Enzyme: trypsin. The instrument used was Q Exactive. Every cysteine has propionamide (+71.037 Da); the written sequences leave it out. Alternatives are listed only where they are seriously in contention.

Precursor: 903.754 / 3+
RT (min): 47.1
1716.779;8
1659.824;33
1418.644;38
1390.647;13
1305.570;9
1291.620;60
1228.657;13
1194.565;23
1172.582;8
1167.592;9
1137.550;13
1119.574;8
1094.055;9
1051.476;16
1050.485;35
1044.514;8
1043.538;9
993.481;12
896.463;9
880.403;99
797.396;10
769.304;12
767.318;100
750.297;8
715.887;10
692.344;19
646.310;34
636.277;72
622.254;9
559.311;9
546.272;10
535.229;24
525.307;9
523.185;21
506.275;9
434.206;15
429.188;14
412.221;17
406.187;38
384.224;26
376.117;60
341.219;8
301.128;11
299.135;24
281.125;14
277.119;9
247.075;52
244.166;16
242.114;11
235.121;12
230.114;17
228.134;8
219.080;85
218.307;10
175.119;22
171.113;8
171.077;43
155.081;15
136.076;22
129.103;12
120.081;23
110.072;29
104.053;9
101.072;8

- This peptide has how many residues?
  A total of 24 residues.

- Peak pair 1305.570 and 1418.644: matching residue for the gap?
  The gap amounts to 113.074; the matching residue is leucine or isoleucine (L/I) at residue mass 113.084.

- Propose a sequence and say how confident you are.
  DMEFVQYHPTGLPGSGILMTEGCR (99%)

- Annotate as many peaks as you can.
  m/z 175.12: y1
m/z 406.19: y3
m/z 535.23: y4
m/z 636.28: y5
m/z 767.32: y6
m/z 880.40: y7
m/z 993.48: y8
m/z 1137.55: y10
m/z 1194.57: y11
m/z 1291.62: y12
m/z 646.31: y12^2+
m/z 1659.82: y16
m/z 1044.51: y19^2+
m/z 1094.06: y20^2+
m/z 1167.59: y21^2+
m/z 247.08: b2
m/z 376.12: b3
m/z 523.19: b4
m/z 622.25: b5
m/z 1305.57: b11
m/z 1418.64: b12
m/z 1716.78: b16
m/z 750.30: y6-NH3
m/z 219.08: a2
m/z 1390.65: a12
m/z 155.08: int(PG)
m/z 171.11: int(GL)
m/z 228.13: int(VQ)
m/z 235.12: int(HP)
m/z 242.11: int(PGS)
m/z 277.12: int(EF)
m/z 299.14: int(PGSG)
m/z 301.13: int(YH)
m/z 412.22: int(PGSGI)
m/z 429.19: int(QYH)
m/z 525.31: int(PGSGIL)
m/z 101.07: imm. Q
m/z 104.05: imm. M
m/z 110.07: imm. H
m/z 120.08: imm. F
m/z 136.08: imm. Y

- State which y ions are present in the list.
  y1, y3, y4, y5, y6, y7, y8, y10, y11, y12, y16, y19, y20 and y21.

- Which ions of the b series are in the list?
  b2, b3, b4, b5, b11, b12 and b16.

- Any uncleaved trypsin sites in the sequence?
  No missed sites.

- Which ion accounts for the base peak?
  The signal at m/z 767.318 corresponds to y6, namely the last 6 residues (MTEGCR), charge 1+.